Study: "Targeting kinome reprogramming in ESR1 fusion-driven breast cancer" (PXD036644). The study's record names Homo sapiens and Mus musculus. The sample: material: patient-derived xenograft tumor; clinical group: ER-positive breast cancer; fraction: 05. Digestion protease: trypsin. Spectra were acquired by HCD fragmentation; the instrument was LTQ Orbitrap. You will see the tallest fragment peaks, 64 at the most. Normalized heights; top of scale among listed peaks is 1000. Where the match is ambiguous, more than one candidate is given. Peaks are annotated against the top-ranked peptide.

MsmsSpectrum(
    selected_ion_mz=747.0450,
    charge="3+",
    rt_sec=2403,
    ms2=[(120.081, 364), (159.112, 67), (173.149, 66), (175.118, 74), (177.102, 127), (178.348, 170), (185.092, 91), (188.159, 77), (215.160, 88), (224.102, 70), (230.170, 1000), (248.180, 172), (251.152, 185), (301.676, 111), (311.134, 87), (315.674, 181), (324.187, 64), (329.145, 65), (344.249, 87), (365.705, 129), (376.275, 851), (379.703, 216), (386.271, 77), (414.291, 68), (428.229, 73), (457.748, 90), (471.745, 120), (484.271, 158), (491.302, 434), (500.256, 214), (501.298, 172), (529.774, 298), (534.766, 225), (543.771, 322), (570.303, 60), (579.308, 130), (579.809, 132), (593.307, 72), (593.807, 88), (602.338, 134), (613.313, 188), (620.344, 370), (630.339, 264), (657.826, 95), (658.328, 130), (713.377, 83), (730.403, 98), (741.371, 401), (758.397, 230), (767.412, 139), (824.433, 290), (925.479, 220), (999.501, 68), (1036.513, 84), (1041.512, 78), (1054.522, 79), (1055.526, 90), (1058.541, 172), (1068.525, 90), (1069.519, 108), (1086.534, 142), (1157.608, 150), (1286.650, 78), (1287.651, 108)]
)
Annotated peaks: y1 at 376.275 | y2 at 491.302 | y3 at 620.344 | y4 at 767.412 | y5 at 824.433 | y6 at 925.479 | y7 at 1054.522 | y12^2 at 741.371 | b1 at 386.271 | b2 at 501.298 | b2^2 at 251.152 | b3 at 630.339 | b3^2 at 315.674 | b4 at 758.397 | b4^2 at 379.703 | b5^2 at 428.229 | b6^2 at 471.745 | b7 at 999.501 | b7^2 at 500.256 | b8 at 1086.534 | b8^2 at 543.771 | b9^2 at 593.307 | b10^2 at 657.826 | y7-H2O at 1036.513 | b2-NH3 at 484.271 | b3-NH3 at 613.313 | b8-H2O at 1068.525 | b8-H2O^2 at 534.766 | a4 at 730.403 | a8 at 1058.541 | int(PS) at 185.092 | int(PSGS) at 329.145 | immonium F at 120.081 | tag ion at 230.170 | b9^2 isotope at 593.807 | b10^2 isotope at 658.328 | y7 isotope at 1055.526 | b8-H2O isotope at 1069.519
Candidate sequences:
1. [+229.1629]-RDEQPSGSVETGFEDK[+229.1629] [very strong]
Modified residues: a TMT 6/10/11-plex tag on the N-terminus and a TMT 6/10/11-plex tag on K16
Elemental formula: C89[13C]8H153N23[15N]2O35
Cleavages seen: 15 of 15
Protein match: Poly(A) RNA polymerase, mitochondrial (MTPAP, Q9NVV4)
Residues: 42-57
Residues the ladder does not order: none